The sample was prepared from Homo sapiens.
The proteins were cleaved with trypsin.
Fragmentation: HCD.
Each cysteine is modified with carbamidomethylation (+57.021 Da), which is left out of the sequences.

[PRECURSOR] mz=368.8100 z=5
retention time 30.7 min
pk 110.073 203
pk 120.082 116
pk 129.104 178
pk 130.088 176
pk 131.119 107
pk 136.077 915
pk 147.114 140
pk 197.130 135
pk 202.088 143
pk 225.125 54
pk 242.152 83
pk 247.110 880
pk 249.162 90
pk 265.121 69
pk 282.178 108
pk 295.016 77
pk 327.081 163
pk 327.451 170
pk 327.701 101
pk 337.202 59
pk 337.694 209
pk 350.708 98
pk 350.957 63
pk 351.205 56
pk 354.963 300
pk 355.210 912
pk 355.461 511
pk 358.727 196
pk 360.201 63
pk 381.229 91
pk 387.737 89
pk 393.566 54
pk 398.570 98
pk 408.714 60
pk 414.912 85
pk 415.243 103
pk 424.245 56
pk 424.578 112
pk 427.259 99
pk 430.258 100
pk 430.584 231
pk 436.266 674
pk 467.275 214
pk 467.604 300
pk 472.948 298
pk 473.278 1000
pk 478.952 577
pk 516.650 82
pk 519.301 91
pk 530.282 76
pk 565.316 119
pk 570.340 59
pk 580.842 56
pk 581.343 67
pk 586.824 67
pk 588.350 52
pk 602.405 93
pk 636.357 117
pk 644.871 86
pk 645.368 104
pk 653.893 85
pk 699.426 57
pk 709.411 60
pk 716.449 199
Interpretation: EYLQIRPSHNSRLVK
Reliability: probable
Modifications: none | Elemental formula: C81H134N26O23 | Share of listed intensity explained: 34% | Protein match: Centrosomal protein of 76 kDa (CEP76, Q8TAP6) | Position in protein: 293-307 | Species: Homo sapiens | Order not fixed by the main ion series: E1-Y2, P7-S8, S11-V14
What each peak is: 110.073: imm H; 129.104: y1-H2O; 130.088: y1-NH3; 136.077: imm Y; 147.114: y1; 265.121: a2; 358.727: y6^2+; 398.570: y10^3+; 427.259: y7^2+; 436.266: y11^3+; 478.952: y12^3+; 516.650: y13^3+; 519.301: y9^2+; 565.316: b14^3+; 588.350: y10-H2O^2+; 602.405: y5; 653.893: y11^2+; 699.426: y6-NH3; 709.411: y12-NH3^2+; 716.449: y6